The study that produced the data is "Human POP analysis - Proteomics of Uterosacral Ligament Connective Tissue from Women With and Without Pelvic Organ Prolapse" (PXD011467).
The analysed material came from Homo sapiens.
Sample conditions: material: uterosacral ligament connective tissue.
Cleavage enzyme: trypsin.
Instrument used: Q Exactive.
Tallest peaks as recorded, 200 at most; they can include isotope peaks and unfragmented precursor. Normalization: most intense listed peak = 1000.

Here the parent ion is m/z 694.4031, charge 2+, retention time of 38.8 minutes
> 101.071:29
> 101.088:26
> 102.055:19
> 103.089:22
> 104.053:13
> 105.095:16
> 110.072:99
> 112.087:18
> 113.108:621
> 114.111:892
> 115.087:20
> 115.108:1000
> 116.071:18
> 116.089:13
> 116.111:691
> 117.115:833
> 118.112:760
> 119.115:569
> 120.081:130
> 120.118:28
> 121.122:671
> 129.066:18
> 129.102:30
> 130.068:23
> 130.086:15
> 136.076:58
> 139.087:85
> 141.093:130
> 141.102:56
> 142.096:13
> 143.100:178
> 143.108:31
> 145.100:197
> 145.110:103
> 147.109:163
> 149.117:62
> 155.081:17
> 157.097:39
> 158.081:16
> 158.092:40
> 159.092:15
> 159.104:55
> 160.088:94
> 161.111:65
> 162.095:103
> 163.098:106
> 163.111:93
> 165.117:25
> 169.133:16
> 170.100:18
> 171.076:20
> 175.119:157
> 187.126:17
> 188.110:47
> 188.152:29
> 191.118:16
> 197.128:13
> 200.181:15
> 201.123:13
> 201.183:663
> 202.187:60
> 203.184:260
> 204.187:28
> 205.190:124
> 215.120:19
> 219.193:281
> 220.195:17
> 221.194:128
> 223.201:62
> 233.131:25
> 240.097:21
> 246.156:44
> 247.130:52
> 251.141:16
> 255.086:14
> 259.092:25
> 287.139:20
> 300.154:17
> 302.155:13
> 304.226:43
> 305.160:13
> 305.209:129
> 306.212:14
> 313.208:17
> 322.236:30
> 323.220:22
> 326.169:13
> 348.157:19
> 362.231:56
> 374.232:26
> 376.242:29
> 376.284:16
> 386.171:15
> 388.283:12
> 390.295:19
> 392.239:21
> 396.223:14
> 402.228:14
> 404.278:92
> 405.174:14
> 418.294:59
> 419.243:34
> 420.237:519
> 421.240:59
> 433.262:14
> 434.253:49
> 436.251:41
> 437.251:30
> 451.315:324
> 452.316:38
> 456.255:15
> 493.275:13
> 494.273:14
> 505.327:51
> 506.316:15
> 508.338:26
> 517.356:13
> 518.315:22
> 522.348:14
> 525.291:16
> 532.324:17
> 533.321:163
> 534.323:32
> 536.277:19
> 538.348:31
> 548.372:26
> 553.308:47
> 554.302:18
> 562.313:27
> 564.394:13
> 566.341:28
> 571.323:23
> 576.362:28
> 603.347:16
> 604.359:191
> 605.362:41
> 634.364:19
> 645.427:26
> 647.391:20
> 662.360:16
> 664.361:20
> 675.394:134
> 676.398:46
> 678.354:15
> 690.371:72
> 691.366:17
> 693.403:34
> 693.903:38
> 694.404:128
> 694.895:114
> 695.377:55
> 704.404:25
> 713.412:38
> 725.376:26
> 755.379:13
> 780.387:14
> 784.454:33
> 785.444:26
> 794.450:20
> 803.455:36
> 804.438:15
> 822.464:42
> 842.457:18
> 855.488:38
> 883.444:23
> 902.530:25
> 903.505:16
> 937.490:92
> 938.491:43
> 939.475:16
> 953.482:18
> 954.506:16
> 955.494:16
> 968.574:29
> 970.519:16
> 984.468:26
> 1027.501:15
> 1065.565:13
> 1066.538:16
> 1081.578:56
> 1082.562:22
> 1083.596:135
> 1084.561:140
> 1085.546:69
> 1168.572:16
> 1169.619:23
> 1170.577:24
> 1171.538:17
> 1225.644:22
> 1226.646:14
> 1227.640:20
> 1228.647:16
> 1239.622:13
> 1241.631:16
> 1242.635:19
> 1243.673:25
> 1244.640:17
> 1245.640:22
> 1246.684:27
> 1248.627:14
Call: (itraq8)-DLAAFDK(itraq8) (0.99)
Chemical formula: C49[13C]14H102N14[15N]2O18; Intensity explained: 53%; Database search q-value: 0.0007; Taxon: Homo sapiens
Annotation: 451.315 y1 | 566.341 y2 | 713.412 y3 | 784.454 y4 | 855.488 y5 | 968.574 y6 | 420.237 b1 | 533.321 b2 | 604.359 b3 | 675.394 b4 | 822.464 b5 | 937.490 b6 | 419.243 y5-H2O++ | 392.239 a1 | 505.327 a2 | 576.362 a3 | 694.404 parent++ | 405.174 int AAFD | 113.108 tag reporter | 114.111 tag reporter | 115.108 tag reporter | 116.111 tag reporter | 117.115 tag reporter | 118.112 tag reporter | 119.115 tag reporter | 120.118 tag reporter | 121.122 tag reporter | 421.240 b1 isotope | 452.316 y1 isotope | 534.323 b2 isotope | 605.362 b3 isotope | 676.398 b4 isotope | 938.491 b6 isotope